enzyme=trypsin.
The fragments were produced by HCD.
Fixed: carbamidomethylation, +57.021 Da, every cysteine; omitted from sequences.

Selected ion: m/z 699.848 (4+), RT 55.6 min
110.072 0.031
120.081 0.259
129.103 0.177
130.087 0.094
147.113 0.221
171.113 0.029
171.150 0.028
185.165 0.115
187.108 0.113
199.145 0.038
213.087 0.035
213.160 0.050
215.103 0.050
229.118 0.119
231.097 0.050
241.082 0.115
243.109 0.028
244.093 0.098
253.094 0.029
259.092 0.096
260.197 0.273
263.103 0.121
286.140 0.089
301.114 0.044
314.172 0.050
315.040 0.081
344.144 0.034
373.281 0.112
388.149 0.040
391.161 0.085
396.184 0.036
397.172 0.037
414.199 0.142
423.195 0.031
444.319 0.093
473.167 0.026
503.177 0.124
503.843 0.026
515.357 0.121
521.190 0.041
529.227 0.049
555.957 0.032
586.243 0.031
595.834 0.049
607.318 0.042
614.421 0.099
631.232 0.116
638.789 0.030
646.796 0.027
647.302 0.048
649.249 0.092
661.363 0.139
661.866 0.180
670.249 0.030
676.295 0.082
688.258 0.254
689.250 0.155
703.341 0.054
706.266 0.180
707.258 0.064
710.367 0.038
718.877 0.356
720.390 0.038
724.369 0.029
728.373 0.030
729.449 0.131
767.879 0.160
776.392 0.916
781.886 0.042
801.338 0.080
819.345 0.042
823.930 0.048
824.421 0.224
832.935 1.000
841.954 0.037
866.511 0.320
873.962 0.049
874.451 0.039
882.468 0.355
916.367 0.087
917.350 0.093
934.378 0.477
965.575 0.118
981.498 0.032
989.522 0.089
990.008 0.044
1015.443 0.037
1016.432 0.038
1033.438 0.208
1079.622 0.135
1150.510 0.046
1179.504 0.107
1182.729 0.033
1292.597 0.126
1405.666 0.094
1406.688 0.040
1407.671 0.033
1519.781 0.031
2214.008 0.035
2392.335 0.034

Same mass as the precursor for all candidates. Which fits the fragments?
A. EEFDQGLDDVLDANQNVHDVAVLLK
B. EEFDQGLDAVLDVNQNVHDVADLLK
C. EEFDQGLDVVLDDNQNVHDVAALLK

Choice C, EEFDQGLDVVLDDNQNVHDVAALLK. Tally of matched b and y ions: 10 for A, 10 for B and 23 for C.

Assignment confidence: 0.99
Annotation:
* 110.072 = immonium H
* 120.081 = immonium F
* 129.103 = y1-H2O
* 130.087 = y1-NH3
* 147.113 = y1
* 171.113 = int GL
* 171.150 = int VV-CO
* 185.165 = int VL-CO
* 187.108 = int DV-CO
* 199.145 = int VV
* 213.160 = int VL
* 215.103 = int DV
* 229.118 = int LD
* 231.097 = a2
* 241.082 = b2-H2O
* 243.109 = int NQ
* 244.093 = int DQ
* 253.094 = int HD
* 259.092 = b2
* 260.197 = y2
* 263.103 = int FD
* 286.140 = int GLD
* 301.114 = int DQG
* 314.172 = int DVV
* 344.144 = int LDD
* 373.281 = y3
* 388.149 = b3-H2O
* 391.161 = int FDQ
* 414.199 = int DQGL
* 423.195 = int HDVA
* 444.319 = y4
* 503.177 = b4-H2O
* 515.357 = y5
* 521.190 = b4
* 595.834 = y11-NH3^2+
* 614.421 = y6
* 631.232 = b5-H2O
* 649.249 = b5
* 661.363 = y12^2+
* 661.866 = y12^2+ M+1
* 688.258 = b6-H2O
* 706.266 = b6
* 710.367 = y13-NH3^2+
* 718.877 = y13^2+
* 729.449 = y7
* 767.879 = y14-NH3^2+
* 776.392 = y14^2+
* 801.338 = b7-H2O
* 819.345 = b7
* 823.930 = y15-H2O^2+
* 824.421 = y15-NH3^2+
* 832.935 = y15^2+
* 866.511 = y8
* 873.962 = y16-NH3^2+
* 882.468 = y16^2+
* 916.367 = b8-H2O
* 917.350 = b8-NH3
* 934.378 = b8
* 965.575 = y9
* 989.522 = y18^2+
* 1015.443 = b9-H2O
* 1016.432 = b9-NH3
* 1033.438 = b9
* 1079.622 = y10